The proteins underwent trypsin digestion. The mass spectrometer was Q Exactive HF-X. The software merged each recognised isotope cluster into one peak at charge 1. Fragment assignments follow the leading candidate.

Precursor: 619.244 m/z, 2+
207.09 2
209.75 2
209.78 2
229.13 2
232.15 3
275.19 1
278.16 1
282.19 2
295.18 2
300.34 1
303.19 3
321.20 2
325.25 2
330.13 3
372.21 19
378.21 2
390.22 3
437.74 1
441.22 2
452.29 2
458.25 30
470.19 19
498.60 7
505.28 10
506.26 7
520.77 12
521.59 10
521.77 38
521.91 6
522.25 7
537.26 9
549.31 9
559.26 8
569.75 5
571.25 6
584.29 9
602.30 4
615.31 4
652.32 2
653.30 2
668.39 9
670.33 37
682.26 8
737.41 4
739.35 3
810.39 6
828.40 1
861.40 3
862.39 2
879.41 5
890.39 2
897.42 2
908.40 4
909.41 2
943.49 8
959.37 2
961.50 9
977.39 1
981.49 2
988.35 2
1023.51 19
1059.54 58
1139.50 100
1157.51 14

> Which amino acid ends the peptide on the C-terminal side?
R, that is, arginine.

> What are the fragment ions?
232.15 = b(2)-H3PO4 | 278.16 = y(2)-NH3 | 295.18 = y(2) | 303.19 = b(3)-H3PO4 | 330.13 = b(2) | 441.22 = y(3)-NH3 | 458.25 = y(3) | 470.19 = b(4)-H3PO4 | 652.32 = y(5)-H2O | 653.30 = y(5)-NH3 | 670.33 = y(5) | 682.26 = b(6)-H3PO4 | 739.35 = y(6)-H3PO4 | 810.39 = y(7)-H3PO4 | 959.37 = b(8)-H3PO4 | 977.39 = y(8)-H3PO4

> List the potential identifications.
R(+6)S(ph)AS(ph)PDYNR(+6) (confidence 99%)